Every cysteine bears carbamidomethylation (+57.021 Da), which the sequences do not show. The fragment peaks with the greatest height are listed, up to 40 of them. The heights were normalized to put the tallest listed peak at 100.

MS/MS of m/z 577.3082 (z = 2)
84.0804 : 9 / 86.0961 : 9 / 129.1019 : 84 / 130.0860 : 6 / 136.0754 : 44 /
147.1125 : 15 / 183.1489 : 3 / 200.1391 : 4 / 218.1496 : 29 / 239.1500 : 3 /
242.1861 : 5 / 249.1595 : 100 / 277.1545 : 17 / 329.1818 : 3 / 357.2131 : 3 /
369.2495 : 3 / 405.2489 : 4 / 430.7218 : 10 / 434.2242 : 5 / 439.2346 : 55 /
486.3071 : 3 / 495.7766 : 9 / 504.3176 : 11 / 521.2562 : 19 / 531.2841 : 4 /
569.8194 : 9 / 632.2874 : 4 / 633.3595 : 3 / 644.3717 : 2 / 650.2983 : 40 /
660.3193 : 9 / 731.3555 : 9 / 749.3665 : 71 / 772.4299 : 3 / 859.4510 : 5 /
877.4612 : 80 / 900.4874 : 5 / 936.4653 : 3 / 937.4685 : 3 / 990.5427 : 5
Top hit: YIKVESSEAK
Confidence: 0.99
Next best: -
Formula: C51H84N12O18 | Precursor error: -0.7 ppm | Bonds covered: 8 of 9 | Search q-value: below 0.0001 | Observed mass: 1152.602 Da | Residues the ladder does not order: S7-E8
Ion assignments: {"84.0804": "K-NH3 immonium", "86.0961": "L/I immonium", "129.1019": "y1-H2O", "130.0860": "y1-NH3", "136.0754": "Y immonium", "147.1125": "y1", "200.1391": "y2-H2O", "218.1496": "y2", "242.1861": "internal-IK", "249.1595": "a2", "277.1545": "b2", "329.1818": "y3-H2O", "357.2131": "internal-KVE", "405.2489": "b3", "430.7218": "y8-NH3²⁺", "434.2242": "y4", "439.2346": "y8²⁺", "486.3071": "b4-H2O", "495.7766": "y9²⁺", "504.3176": "b4", "521.2562": "y5", "632.2874": "y6-H2O", "633.3595": "b5", "650.2983": "y6", "731.3555": "y7-H2O", "749.3665": "y7", "859.4510": "y8-H2O", "877.4612": "y8", "936.4653": "b8", "990.5427": "y9"}

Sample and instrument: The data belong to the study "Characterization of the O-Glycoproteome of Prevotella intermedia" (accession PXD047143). The specimen is from Prevotella intermedia ATCC 25611 = DSM 20706. Recorded for this sample: strain: ATCC 25611. Digestion protease: trypsin. MS/MS acquired on Orbitrap Fusion Lumos.